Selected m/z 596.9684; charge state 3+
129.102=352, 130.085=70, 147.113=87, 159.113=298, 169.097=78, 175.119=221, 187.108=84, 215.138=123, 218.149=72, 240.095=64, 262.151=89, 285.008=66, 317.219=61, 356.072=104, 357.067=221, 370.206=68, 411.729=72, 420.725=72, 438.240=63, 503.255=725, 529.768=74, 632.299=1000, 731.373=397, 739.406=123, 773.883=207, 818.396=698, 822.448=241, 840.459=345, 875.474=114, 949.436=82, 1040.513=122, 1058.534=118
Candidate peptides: {"LEARPTATMSVEAQER": "confident, 99%"}
Molecular formula: C73H125N23O27S | Mass error: -0.1 ppm | Share of listed intensity explained: 79% | Bonds covered: 8 of 15 | Source protein: RNA polymerase-binding transcription factor DksA (dksA, B8H0C0) | Taxon: Caulobacter vibrioides | Measured neutral mass: 1787.883 Da
Peak identities:
- 175.119: y1
- 503.255: y4
- 632.299: y5
- 731.373: y6
- 818.396: y7
- 949.436: y8
- 773.883: y14^2+
- 739.406: b7
- 370.206: b7^2+
- 840.459: b8
- 420.725: b8^2+
- 1058.534: b10
- 529.768: b10^2+
- 822.448: b8-18
- 411.729: b8-18^2+
- 1040.513: b10-18
- 215.138: a2
- 159.113: int. SV-28
- 169.097: int. SV-18
- 187.108: int. SV

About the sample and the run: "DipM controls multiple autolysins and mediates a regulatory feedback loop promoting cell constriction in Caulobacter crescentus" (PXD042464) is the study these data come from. The sample was sourced from Caulobacter vibrioides. Sample conditions: strain: NA1000 derivative; material: cells; extract: anti-FLAG co-immunoprecipitation after formaldehyde crosslinking. Enzyme used for proteolysis: trypsin. Precursors were fragmented using HCD; instrument: Q Exactive Plus.